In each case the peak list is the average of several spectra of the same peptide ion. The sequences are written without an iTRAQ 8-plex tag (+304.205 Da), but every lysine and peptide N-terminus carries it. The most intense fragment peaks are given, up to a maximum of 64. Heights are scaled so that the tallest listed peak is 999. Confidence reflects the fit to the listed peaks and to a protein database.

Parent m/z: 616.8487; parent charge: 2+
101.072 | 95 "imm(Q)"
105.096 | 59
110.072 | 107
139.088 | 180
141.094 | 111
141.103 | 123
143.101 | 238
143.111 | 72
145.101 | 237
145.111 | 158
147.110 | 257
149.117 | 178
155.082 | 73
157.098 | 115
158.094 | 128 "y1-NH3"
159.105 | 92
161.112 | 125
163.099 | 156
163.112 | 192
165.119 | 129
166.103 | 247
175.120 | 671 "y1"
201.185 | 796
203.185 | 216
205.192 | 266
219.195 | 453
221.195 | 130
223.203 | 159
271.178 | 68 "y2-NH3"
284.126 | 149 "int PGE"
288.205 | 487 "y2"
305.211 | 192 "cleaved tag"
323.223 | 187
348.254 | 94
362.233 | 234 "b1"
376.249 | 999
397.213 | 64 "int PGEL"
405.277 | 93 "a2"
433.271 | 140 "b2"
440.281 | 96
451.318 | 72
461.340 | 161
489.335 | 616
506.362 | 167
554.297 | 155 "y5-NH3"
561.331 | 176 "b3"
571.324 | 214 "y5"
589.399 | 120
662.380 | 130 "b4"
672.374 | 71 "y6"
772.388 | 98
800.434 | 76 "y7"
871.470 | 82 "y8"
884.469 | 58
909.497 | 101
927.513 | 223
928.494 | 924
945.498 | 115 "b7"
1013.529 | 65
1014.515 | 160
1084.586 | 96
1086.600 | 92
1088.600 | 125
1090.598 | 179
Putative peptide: GAQTPGELR
Confidence in the match: almost certain
Mods: only the fixed ones; Matched intensity: 26%; Stretches of unproven order: P5-E7

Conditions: The sample derives from Escherichia coli. For these spectra the fragmentation method was HCD.